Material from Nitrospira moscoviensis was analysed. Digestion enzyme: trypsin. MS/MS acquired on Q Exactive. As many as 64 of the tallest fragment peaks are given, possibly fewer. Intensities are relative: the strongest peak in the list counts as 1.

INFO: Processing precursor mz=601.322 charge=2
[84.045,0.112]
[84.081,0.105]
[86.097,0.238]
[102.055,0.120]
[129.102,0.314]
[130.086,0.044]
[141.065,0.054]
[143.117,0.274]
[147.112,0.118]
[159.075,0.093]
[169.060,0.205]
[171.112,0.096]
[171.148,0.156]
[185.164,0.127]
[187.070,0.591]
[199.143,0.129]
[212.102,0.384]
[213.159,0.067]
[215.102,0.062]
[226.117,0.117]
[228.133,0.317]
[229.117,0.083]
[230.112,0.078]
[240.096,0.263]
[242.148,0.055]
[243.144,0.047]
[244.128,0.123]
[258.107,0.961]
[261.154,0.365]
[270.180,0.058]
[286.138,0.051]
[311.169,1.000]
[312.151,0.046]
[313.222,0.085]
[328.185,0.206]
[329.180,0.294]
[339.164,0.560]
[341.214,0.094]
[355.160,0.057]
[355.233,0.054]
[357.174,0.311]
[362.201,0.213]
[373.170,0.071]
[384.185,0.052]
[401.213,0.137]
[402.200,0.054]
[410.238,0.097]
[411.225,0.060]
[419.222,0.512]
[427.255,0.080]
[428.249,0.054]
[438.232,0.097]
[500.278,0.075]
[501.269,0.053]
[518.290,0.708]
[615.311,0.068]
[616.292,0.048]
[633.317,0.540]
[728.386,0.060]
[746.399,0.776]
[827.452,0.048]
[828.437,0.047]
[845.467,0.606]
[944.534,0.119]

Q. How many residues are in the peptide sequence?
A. Peptide length = 12 residues.

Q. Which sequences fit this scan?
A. EGAVVIDVGTNK
ID confidence: very high, 99%

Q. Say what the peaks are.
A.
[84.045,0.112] imm E-H2O
[84.081,0.105] imm K-NH3
[86.097,0.238] imm L/I
[102.055,0.120] a1
[129.102,0.314] y1-H2O
[130.086,0.044] y1-NH3
[141.065,0.054] unassigned
[143.117,0.274] internal AV-CO
[147.112,0.118] y1
[159.075,0.093] a2
[169.060,0.205] b2-H2O
[171.112,0.096] internal AV
[171.148,0.156] internal VV-CO
[185.164,0.127] internal VI-CO
[187.070,0.591] b2
[199.143,0.129] internal VV
[212.102,0.384] unassigned
[213.159,0.067] internal VI
[215.102,0.062] internal DV
[226.117,0.117] unassigned
[228.133,0.317] internal GAV
[229.117,0.083] internal ID
[230.112,0.078] a3
[240.096,0.263] b3-H2O
[242.148,0.055] unassigned
[243.144,0.047] y2-H2O
[244.128,0.123] y2-NH3
[258.107,0.961] b3
[261.154,0.365] y2
[270.180,0.058] internal AVV
[286.138,0.051] unassigned
[311.169,1.000] unassigned
[312.151,0.046] unassigned
[313.222,0.085] unassigned
[328.185,0.206] internal VID
[329.180,0.294] a4
[339.164,0.560] b4-H2O
[341.214,0.094] unassigned
[355.160,0.057] unassigned
[355.233,0.054] unassigned
[357.174,0.311] b4
[362.201,0.213] y3
[373.170,0.071] internal DVGT
[384.185,0.052] unassigned
[401.213,0.137] y4-H2O
[402.200,0.054] y4-NH3
[410.238,0.097] unassigned
[411.225,0.060] unassigned
[419.222,0.512] y4
[427.255,0.080] internal VVID
[428.249,0.054] unassigned
[438.232,0.097] b5-H2O
[500.278,0.075] y5-H2O
[501.269,0.053] unassigned
[518.290,0.708] y5
[615.311,0.068] y6-H2O
[616.292,0.048] y6-NH3
[633.317,0.540] y6
[728.386,0.060] y7-H2O
[746.399,0.776] y7
[827.452,0.048] y8-H2O
[828.437,0.047] y8-NH3
[845.467,0.606] y8
[944.534,0.119] y9

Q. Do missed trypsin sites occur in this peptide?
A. Zero.

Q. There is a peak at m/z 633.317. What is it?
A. m/z 633.317 is labelled y6, which refers to the last 6 residues (DVGTNK), charge 1+.